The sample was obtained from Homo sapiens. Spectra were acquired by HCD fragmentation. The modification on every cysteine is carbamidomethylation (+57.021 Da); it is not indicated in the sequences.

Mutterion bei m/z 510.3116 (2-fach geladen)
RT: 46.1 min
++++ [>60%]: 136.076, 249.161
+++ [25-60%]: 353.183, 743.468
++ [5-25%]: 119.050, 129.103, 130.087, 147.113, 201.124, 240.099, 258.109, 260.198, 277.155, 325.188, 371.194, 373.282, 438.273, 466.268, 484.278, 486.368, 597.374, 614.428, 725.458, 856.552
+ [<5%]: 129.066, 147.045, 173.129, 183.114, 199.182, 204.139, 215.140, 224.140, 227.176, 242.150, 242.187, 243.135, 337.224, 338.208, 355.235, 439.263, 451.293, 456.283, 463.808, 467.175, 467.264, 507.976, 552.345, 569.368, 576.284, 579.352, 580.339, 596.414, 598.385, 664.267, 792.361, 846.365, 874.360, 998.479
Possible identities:
1. YLEQLILK | 0.99
Modified residues: none
Molecular formula: C49H82N10O13
Theoretical neutral mass: 1018.6063 Da
Intensity explained: 82%
Backbone bonds with an ion: 7 of 7
Species: Homo sapiens
Explained peaks: y1-H2O 129.103 | y1-NH3 130.087 | immonium Y 136.076 | y1 147.113 | internal-LI-CO 199.182 | internal-LE-CO 215.140 | internal-LI 227.176 | internal-EQ-H2O 240.099 | internal-QL 242.150 | y2-H2O 242.187 | internal-LE 243.135 | a2 249.161 | internal-EQ 258.109 | y2 260.198 | b2 277.155 | internal-LEQ-H2O 353.183 | internal-QLI 355.235 | internal-LEQ 371.194 | y3 373.282 | internal-LEQL 484.278 | y4 486.368 | y5 614.428 | y6-H2O 725.458 | y6 743.468 | y7 856.552